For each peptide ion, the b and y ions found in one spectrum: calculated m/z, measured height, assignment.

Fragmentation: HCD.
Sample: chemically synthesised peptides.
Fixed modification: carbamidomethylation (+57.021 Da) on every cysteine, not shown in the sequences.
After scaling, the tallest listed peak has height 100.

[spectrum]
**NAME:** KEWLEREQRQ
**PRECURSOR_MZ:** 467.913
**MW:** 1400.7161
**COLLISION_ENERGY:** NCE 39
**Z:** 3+
#Mass | Intensity | assignment
147.076 | 34 | y1
258.145 | 6 | b2
303.178 | 13 | y2
358.694 | 12 | y5++
423.215 | 6 | y6++
431.236 | 16 | y3
479.757 | 17 | y7++
550.280 | 11 | b8++
560.279 | 9 | y4
572.797 | 77 | y8++
637.318 | 100 | y9++
971.495 | 2 | b7

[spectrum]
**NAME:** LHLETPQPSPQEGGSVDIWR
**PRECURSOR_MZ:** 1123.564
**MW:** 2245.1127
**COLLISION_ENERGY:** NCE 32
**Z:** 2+
#Mass | Intensity | assignment
175.119 | 9 | y1
251.150 | 100 | b2
361.198 | 7 | y2
364.234 | 54 | b3
474.282 | 28 | y3
493.277 | 29 | b4
589.309 | 5 | y4
594.325 | 36 | b5
622.307 | 5 | y11++
688.378 | 3 | y5
691.377 | 2 | b6
714.349 | 6 | y13++
775.410 | 3 | y6
819.436 | 15 | b7
826.905 | 6 | y15++
832.431 | 3 | y7
877.429 | 4 | y16++
889.453 | 15 | y8
1003.521 | 3 | b9
1018.495 | 5 | y9
1067.022 | 8 | y19++
1146.554 | 1 | y10
1228.632 | 1 | b11
1243.607 | 20 | y11
1330.639 | 4 | y12
1357.675 | 2 | b12
1427.691 | 52 | y13
1555.750 | 3 | y14
1652.803 | 69 | y15
1753.850 | 12 | y16
1772.845 | 2 | b17
1882.893 | 8 | y17
1995.977 | 6 | y18

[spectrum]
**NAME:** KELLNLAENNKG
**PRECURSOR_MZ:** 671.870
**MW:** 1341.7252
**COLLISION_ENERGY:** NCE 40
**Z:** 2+
#Mass | Intensity | assignment
204.134 | 100 | y2
258.145 | 75 | b2
318.177 | 44 | y3
356.224 | 19 | b6++
371.229 | 94 | b3
432.220 | 50 | y4
484.313 | 56 | b4
561.263 | 25 | y5
598.356 | 37 | b5
632.300 | 37 | y6
711.440 | 31 | b6
745.384 | 12 | y7
782.477 | 12 | b7
859.427 | 19 | y8
911.520 | 6 | b8
972.511 | 12 | y9
1025.563 | 6 | b9
1085.595 | 12 | y10

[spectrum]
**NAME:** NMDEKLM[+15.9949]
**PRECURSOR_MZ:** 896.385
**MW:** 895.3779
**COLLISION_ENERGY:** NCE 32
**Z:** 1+
#Mass | Intensity | assignment
166.053 | 25 | y1
246.091 | 78 | b2
279.137 | 28 | y2
361.118 | 77 | b3
407.232 | 58 | y3
490.160 | 78 | b4
536.275 | 32 | y4
618.255 | 24 | b5
731.339 | 100 | b6

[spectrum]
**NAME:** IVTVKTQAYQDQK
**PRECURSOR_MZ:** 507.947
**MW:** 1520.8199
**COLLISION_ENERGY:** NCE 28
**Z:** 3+
#Mass | Intensity | assignment
147.113 | 2 | y1
213.160 | 16 | b2
275.171 | 10 | y2
314.207 | 1 | b3
390.198 | 3 | y3
518.257 | 4 | y4
555.283 | 24 | y9++
604.817 | 8 | y10++
655.341 | 100 | y11++
681.320 | 6 | y5
704.875 | 27 | y12++
752.357 | 7 | y6
880.416 | 5 | y7
981.464 | 15 | y8
1109.559 | 6 | y9

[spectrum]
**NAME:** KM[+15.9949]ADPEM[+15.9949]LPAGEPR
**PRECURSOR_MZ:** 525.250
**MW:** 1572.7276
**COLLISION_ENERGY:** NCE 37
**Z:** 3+
#Mass | Intensity | assignment
175.119 | 6 | y1
272.172 | 41 | y2
276.138 | 2 | b2
280.131 | 4 | b5++
313.666 | 19 | y6++
344.652 | 2 | b6++
347.175 | 3 | b3
418.170 | 3 | b7++
458.236 | 14 | y4
462.202 | 30 | b4
529.273 | 25 | y5
559.254 | 5 | b5
626.326 | 100 | y6
688.297 | 30 | b6
739.410 | 7 | y7
835.332 | 10 | b7
948.417 | 1 | b8

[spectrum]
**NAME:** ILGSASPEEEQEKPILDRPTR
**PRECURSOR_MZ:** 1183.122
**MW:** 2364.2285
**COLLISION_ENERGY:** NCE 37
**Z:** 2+
#Mass | Intensity | assignment
175.119 | 33 | y1
227.175 | 18 | b2
284.197 | 7 | b3
373.219 | 83 | y3
529.320 | 100 | y4
676.886 | 13 | y11++
741.407 | 18 | y12++
805.928 | 20 | y13++
918.965 | 35 | b17++
962.492 | 13 | y16++
967.568 | 31 | y8
998.011 | 9 | y17++
1070.037 | 13 | y19++
1095.663 | 15 | y9
1126.579 | 8 | y20++
1836.945 | 14 | y15

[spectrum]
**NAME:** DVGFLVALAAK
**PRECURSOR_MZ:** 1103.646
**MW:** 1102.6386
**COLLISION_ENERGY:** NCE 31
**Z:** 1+
#Mass | Intensity | assignment
147.113 | 10 | y1
215.103 | 8 | b2
218.150 | 10 | y2
272.124 | 27 | b3
289.187 | 32 | y3
402.271 | 69 | y4
419.193 | 79 | b4
473.308 | 97 | y5
532.277 | 100 | b5
572.377 | 35 | y6
631.345 | 70 | b6
685.461 | 20 | y7
702.382 | 100 | b7
815.466 | 51 | b8
886.503 | 34 | b9
889.551 | 10 | y9
988.619 | 13 | y10